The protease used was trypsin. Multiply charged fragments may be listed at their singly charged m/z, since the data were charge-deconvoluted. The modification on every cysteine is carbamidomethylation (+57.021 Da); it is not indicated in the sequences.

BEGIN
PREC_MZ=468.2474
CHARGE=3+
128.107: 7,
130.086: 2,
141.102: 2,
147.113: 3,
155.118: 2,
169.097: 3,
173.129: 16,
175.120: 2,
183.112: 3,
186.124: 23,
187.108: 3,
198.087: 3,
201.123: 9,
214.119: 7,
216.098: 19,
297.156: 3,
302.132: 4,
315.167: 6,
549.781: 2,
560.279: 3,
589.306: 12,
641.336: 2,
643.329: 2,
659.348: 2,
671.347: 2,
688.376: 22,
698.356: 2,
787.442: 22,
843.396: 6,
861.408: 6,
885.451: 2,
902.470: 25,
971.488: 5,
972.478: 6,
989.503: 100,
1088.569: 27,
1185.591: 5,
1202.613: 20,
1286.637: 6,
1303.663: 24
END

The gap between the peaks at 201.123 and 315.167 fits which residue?
Measured gap 114.044 versus residue mass 114.043: a match to asparagine (N).

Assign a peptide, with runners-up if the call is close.
#1 VTNVSDVVNRGDK 99%

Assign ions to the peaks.
147.113 [y1], 589.306 [y5], 688.376 [y6], 787.442 [y7], 902.470 [y8], 989.503 [y9], 1088.569 [y10], 1202.613 [y11], 1303.663 [y12], 201.123 [b2], 315.167 [b3], 130.086 [y1-NH3], 302.132 [y3-NH3], 671.347 [y6-NH3], 885.451 [y8-NH3], 971.488 [y9-H2O], 972.478 [y9-NH3], 1185.591 [y11-NH3], 1286.637 [y12-NH3], 643.329 [y12-H2O^2], 183.112 [b2-H2O], 297.156 [b3-H2O], 173.129 [a2], 169.097 [internal-VS-H2O], 186.124 [internal-NV-CO], 187.108 [internal-VS], 198.087 [internal-TN-H2O], 214.119 [internal-NV], 216.098 [internal-TN]

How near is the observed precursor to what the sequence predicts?
Computed m/z 468.2477, giving -0.6 ppm error.

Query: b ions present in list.
b2 and b3.